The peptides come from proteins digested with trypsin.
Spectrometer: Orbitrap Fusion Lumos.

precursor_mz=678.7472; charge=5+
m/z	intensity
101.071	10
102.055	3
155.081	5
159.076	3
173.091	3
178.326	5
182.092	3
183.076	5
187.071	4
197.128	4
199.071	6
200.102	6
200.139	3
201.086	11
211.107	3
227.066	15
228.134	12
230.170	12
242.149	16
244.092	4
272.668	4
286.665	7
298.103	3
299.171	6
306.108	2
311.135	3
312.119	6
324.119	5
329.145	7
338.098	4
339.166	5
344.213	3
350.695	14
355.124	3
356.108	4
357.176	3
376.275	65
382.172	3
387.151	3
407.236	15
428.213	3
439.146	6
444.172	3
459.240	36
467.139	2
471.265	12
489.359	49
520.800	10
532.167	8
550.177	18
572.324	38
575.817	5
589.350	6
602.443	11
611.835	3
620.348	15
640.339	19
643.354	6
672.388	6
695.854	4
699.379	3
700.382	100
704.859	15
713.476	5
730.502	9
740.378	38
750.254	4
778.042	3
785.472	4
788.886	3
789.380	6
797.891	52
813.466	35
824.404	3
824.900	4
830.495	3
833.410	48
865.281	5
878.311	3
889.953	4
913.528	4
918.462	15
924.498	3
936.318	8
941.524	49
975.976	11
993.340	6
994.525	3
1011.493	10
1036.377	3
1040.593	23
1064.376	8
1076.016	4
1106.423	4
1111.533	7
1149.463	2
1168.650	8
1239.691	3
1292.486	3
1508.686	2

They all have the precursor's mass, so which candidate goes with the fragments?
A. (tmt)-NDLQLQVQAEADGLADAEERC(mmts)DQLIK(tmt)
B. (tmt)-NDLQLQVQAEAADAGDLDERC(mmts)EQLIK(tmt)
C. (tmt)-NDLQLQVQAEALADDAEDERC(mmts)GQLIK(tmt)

A. A count of matched b and y ions gives 26 for A, 18 for B and 17 for C.

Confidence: 99%
Annotation:
376.275: y1
489.359: y2
602.443: y3
730.502: y4
994.525: y6
575.817: y7²⁺
640.339: y8²⁺
704.859: y9²⁺
740.378: y10²⁺
797.891: y11²⁺
833.410: y12²⁺
889.953: y13²⁺
918.462: y14²⁺
975.976: y15²⁺
1011.493: y16²⁺
1076.016: y17²⁺
1111.533: y18²⁺
344.213: b1
459.240: b2
572.324: b3
700.382: b4
813.466: b5
941.524: b6
1040.593: b7
1168.650: b8
1239.691: b9
713.476: y4-NH3
695.854: y9-H2O²⁺
788.886: y11-H2O²⁺
789.380: y11-NH3²⁺
824.404: y12-H2O²⁺
824.900: y12-NH3²⁺
924.498: b6-NH3
672.388: a4
785.472: a5
913.528: a6
159.076: internal-AD-CO
173.091: internal-AE-CO
183.076: internal-AE-H2O
187.071: internal-AD
200.102: internal-QA
200.139: internal-QV-CO
201.086: internal-AE
228.134: internal-QV
242.149: internal-LQ
244.092: internal-DQ
299.171: internal-VQA
311.135: internal-QAE-H2O
329.145: internal-QAE
357.176: internal-DLQ
387.151: internal-AEAD
428.213: internal-VQAE
550.177: internal-ERC(mmts)D
101.071: immonium Q
102.055: immonium E
230.170: whole tag